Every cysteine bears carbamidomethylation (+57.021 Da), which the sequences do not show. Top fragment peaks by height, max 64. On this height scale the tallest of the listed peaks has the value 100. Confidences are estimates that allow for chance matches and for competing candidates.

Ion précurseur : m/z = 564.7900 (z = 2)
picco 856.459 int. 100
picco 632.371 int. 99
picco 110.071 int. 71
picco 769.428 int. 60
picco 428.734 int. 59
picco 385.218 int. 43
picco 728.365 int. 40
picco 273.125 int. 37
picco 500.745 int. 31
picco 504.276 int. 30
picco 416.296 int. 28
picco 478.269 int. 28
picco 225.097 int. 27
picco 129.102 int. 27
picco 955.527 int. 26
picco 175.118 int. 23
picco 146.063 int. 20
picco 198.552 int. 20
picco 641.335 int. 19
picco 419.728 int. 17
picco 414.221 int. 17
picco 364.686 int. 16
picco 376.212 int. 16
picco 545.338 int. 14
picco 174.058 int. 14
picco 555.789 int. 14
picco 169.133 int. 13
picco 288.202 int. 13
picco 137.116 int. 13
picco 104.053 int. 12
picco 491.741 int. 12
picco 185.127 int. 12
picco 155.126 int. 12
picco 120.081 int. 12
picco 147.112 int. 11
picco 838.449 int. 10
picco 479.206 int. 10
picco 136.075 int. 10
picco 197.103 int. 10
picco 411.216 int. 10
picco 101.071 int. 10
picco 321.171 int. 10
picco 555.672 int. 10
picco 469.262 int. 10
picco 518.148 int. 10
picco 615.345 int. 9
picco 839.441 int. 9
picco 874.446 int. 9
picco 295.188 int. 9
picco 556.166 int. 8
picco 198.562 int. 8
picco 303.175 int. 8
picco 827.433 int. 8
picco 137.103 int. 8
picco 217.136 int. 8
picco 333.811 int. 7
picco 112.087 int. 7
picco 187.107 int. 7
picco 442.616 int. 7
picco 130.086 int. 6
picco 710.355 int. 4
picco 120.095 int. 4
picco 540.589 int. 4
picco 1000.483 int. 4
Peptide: [Acetyl]-MVSHSELRK (probable)
Theoretical neutral mass: 1127.5757 Da
Bonds covered: 7 of 8
Species: Homo sapiens
Marked peaks:
picco 856.459 int. 100 "y7"
picco 632.371 int. 99 "y5"
picco 110.071 int. 71 "Imm-H"
picco 769.428 int. 60 "y6"
picco 428.734 int. 59 "y7++"
picco 385.218 int. 43 "y6++"
picco 728.365 int. 40 "?"
picco 273.125 int. 37 "b2"
picco 500.745 int. 31 "?"
picco 504.276 int. 30 "?"
picco 416.296 int. 28 "y3"
picco 478.269 int. 28 "y8++"
picco 225.097 int. 27 "internal SH"
picco 129.102 int. 27 "y1-H2O"
picco 955.527 int. 26 "y8"
picco 175.118 int. 23 "?"
picco 146.063 int. 20 "a1"
picco 198.552 int. 20 "?"
picco 641.335 int. 19 "?"
picco 419.728 int. 17 "y7-H2O++"
picco 414.221 int. 17 "?"
picco 364.686 int. 16 "?"
picco 376.212 int. 16 "y6-H2O++"
picco 545.338 int. 14 "y4"
picco 174.058 int. 14 "b1"
picco 555.789 int. 14 "precursor-H2O++"
picco 169.133 int. 13 "?"
picco 288.202 int. 13 "?"
picco 137.116 int. 13 "?"
picco 104.053 int. 12 "Imm-M"
picco 491.741 int. 12 "b8++"
picco 185.127 int. 12 "?"
picco 155.126 int. 12 "?"
picco 120.081 int. 12 "?"
picco 147.112 int. 11 "y1"
picco 838.449 int. 10 "y7-H2O"
picco 479.206 int. 10 "b4-H2O"
picco 136.075 int. 10 "?"
picco 197.103 int. 10 "internal SH-CO"
picco 411.216 int. 10 "?"
picco 101.071 int. 10 "?"
picco 321.171 int. 10 "?"
picco 555.672 int. 10 "?"
picco 469.262 int. 10 "y8-H2O++"
picco 518.148 int. 10 "?"
picco 615.345 int. 9 "y5-NH3"
picco 839.441 int. 9 "y7-NH3"
picco 874.446 int. 9 "?"
picco 295.188 int. 9 "?"
picco 556.166 int. 8 "?"
picco 198.562 int. 8 "?"
picco 303.175 int. 8 "?"
picco 827.433 int. 8 "?"
picco 137.103 int. 8 "?"
picco 217.136 int. 8 "?"
picco 333.811 int. 7 "?"
picco 112.087 int. 7 "Imm-R-NH3"
picco 187.107 int. 7 "internal VS"
picco 442.616 int. 7 "?"
picco 130.086 int. 6 "y1-NH3"
picco 710.355 int. 4 "?"
picco 120.095 int. 4 "?"
picco 540.589 int. 4 "?"
picco 1000.483 int. 4 "?"

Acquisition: In terms of species, the sample is from Homo sapiens. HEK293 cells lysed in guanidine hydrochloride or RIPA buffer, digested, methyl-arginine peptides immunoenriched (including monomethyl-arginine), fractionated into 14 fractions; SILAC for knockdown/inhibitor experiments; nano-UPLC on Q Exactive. The sample: strain: HEK293; material: cells; extract: total proteome; method: SILAC labelling; fraction: 14. Protease used: trypsin. The fragmentation method was HCD.